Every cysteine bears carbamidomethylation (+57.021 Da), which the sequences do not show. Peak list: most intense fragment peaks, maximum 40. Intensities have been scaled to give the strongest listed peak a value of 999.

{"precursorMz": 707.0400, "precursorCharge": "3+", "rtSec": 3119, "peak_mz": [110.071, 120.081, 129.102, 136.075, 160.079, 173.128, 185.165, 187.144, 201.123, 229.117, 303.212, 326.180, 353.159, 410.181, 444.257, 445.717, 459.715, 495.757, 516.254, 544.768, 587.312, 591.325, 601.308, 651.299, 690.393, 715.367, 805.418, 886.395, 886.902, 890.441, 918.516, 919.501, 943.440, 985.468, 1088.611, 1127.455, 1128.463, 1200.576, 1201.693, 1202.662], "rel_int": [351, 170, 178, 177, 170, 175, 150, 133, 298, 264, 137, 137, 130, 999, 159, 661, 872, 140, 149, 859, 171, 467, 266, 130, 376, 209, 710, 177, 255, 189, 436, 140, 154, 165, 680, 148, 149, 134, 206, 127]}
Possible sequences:
* (ac)-HMKHENVIGLLDVFTPAR [almost certain, 99%]
Modified residues: acetylation on the N-terminus
Calculated mass: 2118.1044 Da
Precursor mass error: -3.0 ppm
Protein match: Mitogen-activated protein kinase 14 (MAPK14, Q16539)
Position in protein: 77-94
Species: Homo sapiens
Measured neutral mass: 2118.098 Da
Residues the ladder does not order: H1-E5, T15-R18
Assigned peaks: b6 2+ = 410.181 | b7 2+ = 459.715 | b9 2+ = 544.768 | y7 = 805.418 | y10 = 1088.611 | y5 = 591.325 | y6 = 690.393 | imm. H = 110.071 | int. LD-CO = 201.123 | b10 2+ = 601.308 | int. LD = 229.117 | b12 2+ = 715.367 | y11 = 1201.693 | imm. F = 120.081 | y4 = 444.257 | b8 2+ = 516.254 | y3-NH3 = 326.180 | b5 2+ = 353.159

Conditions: Sample origin: Homo sapiens. Digested with trypsin. Fragment ions were generated by HCD.